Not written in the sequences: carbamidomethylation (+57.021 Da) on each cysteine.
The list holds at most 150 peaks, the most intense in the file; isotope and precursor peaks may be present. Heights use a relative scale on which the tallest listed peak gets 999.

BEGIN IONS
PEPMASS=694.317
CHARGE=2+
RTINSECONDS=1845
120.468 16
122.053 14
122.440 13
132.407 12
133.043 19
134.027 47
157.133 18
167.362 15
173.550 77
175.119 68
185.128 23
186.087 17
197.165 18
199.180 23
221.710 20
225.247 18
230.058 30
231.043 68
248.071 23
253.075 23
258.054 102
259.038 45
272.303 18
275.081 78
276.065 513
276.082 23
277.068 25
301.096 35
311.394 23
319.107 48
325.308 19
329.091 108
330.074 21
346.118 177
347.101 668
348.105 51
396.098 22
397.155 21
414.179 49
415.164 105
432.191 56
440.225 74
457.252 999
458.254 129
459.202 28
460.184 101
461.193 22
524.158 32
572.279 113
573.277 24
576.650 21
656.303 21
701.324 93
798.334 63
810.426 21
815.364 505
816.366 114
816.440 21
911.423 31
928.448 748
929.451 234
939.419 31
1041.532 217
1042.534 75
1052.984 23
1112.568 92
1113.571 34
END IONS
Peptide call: CN(+0.98)AIINEDPNAR
Reliability: high
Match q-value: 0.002
Protein's organism: Homo sapiens
Precursor neutral mass: 1386.619 Da
Order not shown by the fragments: C1-N2, P9-A11
Ion assignments:
133.043,a1
157.133,internal AI-CO
175.119,y1
185.128,internal AI
186.087,internal NA
248.071,a2
258.054,b2-H2O
259.038,b2-NH3
276.065,b2
277.068,b2 M+1
319.107,a3
329.091,b3-H2O
330.074,b3-NH3
347.101,b3
348.105,b3 M+1
432.191,a4
440.225,y4-NH3
457.252,y4
458.254,y4 M+1
460.184,b4
572.279,y5
573.277,y5 M+1
701.324,y6
815.364,y7
816.366,y7 M+1
911.423,y8-NH3
928.448,y8
929.451,y8 M+1
1041.532,y9
1042.534,y9 M+1
1112.568,y10
1113.571,y10 M+1

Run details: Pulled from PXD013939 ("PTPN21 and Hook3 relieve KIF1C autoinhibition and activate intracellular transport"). Organism: Homo sapiens. Crosslinking mass spectrometry of purified recombinant human KIF1C-GFP to probe intramolecular autoinhibitory contacts between motor domain and stalk. KIF1C was crosslinked alone at physiological salt, alone at high salt, or together with the PTPN21 FERM domain, using BS3 or EDC crosslinkers. Recorded for this sample: material: purified recombinant KIF1C-GFP; treatment: none (KIF1C alone); salt: 500 mM NaCl. Digest: trypsin. Tandem mass spectra were obtained on Orbitrap Fusion.